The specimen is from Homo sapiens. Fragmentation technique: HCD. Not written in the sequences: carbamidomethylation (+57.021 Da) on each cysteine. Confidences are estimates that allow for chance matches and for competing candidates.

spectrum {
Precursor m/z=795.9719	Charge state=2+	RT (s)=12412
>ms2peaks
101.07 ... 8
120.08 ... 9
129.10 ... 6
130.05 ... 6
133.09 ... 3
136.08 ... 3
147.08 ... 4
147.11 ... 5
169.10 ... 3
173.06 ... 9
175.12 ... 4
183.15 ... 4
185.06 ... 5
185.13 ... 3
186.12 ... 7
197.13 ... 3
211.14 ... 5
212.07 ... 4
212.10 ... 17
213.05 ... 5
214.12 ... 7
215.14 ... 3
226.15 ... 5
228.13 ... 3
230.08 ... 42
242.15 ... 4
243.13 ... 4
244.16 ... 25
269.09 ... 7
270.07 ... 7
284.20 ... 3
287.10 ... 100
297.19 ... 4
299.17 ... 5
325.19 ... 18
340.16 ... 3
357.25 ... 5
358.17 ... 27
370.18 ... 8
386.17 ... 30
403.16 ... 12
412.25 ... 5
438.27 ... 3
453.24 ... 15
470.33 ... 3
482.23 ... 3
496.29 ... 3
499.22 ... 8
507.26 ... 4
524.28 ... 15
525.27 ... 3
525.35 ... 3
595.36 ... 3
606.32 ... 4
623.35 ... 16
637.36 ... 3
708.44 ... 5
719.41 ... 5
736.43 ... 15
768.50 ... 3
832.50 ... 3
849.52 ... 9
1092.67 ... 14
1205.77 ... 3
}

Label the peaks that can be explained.
147.11 is y1; 244.16 is y2; 357.25 is y3; 470.33 is y4; 768.50 is y7; 1092.67 is y10; 1205.77 is y11; 173.06 is b1; 230.08 is b2; 287.10 is b3; 386.17 is b4; 129.10 is y1-H2O; 226.15 is y2-H2O; 212.07 is b2-H2O; 213.05 is b2-NH3; 269.09 is b3-H2O; 270.07 is b3-NH3; 482.23 is b5-NH3; 358.17 is a4; 183.15 is internal LP-CO; 211.14 is internal LP; 212.10 is internal PN; 214.12 is internal GGV; 228.13 is internal NI; 242.15 is internal IQ; 284.20 is internal AVL; 299.17 is internal QAV; 325.19 is internal LPN; 412.25 is internal IQAV; 438.27 is internal LPNI; 453.24 is internal PNIQ; 524.28 is internal PNIQA; 623.35 is internal PNIQAV; 101.07 is Imm-Q

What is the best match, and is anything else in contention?
(carb)-Q(deam)GGVLPNIQAVLLPK
Assignment confidence: 0.99